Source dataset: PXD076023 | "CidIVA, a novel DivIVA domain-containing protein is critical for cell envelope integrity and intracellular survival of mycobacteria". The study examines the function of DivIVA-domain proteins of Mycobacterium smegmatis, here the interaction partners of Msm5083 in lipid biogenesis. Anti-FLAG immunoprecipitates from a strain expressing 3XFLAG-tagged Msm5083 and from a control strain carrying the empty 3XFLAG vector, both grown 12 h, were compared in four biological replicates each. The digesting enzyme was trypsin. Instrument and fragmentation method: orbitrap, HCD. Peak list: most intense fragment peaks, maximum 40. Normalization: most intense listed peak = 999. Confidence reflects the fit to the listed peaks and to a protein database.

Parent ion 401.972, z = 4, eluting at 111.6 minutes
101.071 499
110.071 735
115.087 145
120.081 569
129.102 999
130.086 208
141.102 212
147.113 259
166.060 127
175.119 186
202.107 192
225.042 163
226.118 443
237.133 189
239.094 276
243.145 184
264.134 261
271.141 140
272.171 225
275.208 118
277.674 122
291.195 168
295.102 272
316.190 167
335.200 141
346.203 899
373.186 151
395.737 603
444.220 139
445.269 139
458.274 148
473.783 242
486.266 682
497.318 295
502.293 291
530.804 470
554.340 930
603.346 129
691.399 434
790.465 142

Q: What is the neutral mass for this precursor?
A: Mass (neutral) 1603.859 Da, computed as (m/z − 1.00728) × 4.

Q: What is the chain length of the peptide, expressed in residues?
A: 16 residues.

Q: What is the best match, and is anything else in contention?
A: APQFTGGGVVHGPKPR - high

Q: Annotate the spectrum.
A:
ion	m/z
Imm-Q	101.071
Imm-H	110.071
Imm-F	120.081
a(2)	141.102
y(1)	175.119
internal-PQ	226.118
internal-VH	237.133
internal-GGGV	271.141
y(2)	272.171
y(5)++	277.674
y(9)+++	316.190
y(10)+++	335.200
y(6)++	346.203
internal-PQF	373.186
y(7)++	395.737
b(4)	444.220
y(8)++	445.269
y(9)++	473.783
y(4)	497.318
y(10)++	502.293
y(11)++	530.804
y(5)	554.340
y(6)	691.399
y(7)	790.465

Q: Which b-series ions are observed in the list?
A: b4.